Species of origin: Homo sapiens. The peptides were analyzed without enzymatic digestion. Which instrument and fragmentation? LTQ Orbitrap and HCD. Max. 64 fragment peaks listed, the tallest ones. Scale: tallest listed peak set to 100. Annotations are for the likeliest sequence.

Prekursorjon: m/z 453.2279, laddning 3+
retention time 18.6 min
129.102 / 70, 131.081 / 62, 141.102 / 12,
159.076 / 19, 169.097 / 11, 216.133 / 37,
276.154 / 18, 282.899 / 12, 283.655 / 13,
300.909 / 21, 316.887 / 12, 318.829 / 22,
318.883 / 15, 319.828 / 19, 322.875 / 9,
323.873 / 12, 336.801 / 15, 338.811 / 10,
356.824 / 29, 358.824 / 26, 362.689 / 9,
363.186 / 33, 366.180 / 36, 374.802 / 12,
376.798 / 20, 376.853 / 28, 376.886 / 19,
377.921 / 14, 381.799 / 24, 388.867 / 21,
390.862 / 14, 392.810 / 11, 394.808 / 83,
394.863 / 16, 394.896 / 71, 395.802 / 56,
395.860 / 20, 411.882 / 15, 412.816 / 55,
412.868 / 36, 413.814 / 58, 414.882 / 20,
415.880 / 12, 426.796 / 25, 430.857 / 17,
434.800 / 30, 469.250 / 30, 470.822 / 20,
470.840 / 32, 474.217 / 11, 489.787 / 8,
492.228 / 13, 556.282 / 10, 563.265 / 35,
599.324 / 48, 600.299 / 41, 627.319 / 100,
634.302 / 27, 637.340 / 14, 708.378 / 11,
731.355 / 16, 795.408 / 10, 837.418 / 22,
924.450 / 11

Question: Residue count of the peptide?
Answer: Its length is 14 residues.

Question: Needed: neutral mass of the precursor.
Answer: The calculation (m/z − 1.00728) × 3 returns 1356.662 Da.

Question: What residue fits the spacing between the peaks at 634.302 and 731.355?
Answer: For a gap of 97.053, the match is proline (P), with residue mass 97.053.

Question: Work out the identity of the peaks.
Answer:
- y2 +KE, 276.154
- y3 +S, 363.186
- y4 +E, 492.228
- y5 +A, 563.265
- y6 +A, 634.302
- y7 +P, 731.355
- y7 2+, 366.180
- y12 2+, 600.299
- b2 +SA, 159.076
- b6, 556.282
- b7 +A, 627.319
- b8 2+ +P, 362.689
- b9 +A, 795.408
- y4-H2O, 474.217
- a2, 131.081
- a7, 599.324
- int. PRSGA, 469.250

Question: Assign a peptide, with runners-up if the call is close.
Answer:
  SAPRSGAPAAESKE, 99%

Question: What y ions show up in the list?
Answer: y2, y3, y4, y5, y6, y7 and y12.

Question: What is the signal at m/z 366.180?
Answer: What appears at m/z 366.180 is y7 2+, namely the last 7 residues (PAAESKE), charge 2+.

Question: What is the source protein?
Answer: 14 kDa phosphohistidine phosphatase (PHPT1, Q9NRX4), residues 29 to 42.